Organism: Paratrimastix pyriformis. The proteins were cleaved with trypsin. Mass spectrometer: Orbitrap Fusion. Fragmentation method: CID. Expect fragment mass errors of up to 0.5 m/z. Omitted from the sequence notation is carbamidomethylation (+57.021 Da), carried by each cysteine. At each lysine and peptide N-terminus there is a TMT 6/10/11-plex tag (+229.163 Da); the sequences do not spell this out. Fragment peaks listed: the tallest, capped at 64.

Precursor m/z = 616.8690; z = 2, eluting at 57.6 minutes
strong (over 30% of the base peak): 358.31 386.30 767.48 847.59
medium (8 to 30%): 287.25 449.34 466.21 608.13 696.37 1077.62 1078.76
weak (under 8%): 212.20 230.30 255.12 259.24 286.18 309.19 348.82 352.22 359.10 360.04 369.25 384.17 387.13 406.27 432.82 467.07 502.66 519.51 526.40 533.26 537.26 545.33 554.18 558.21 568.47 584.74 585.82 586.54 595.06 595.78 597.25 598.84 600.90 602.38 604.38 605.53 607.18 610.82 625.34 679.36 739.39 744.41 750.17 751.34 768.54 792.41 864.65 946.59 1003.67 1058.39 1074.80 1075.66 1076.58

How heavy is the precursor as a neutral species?
1231.723 Da, i.e. (m/z − 1.00728) × 2.

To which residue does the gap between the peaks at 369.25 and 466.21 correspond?
Gap 96.96: proline (P), residue mass 97.05.

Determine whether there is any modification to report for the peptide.
No modifications to list.

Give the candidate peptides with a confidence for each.
  GVPAAAAPPPR | 0.99

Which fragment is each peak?
* 259.24 = a1
* 287.25 = b1
* 352.22 = y3-17
* 358.31 = a2
* 369.25 = y3
* 386.30 = b2
* 387.13 = b2 isotope
* 449.34 = y4-17
* 466.21 = y4
* 467.07 = y4 isotope
* 537.26 = y5
* 554.18 = b4
* 625.34 = b5
* 679.36 = y7
* 696.37 = b6
* 739.39 = a7
* 767.48 = b7
* 768.54 = b7 isotope
* 847.59 = y9
* 864.65 = b8
* 946.59 = y10

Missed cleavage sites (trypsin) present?
None present.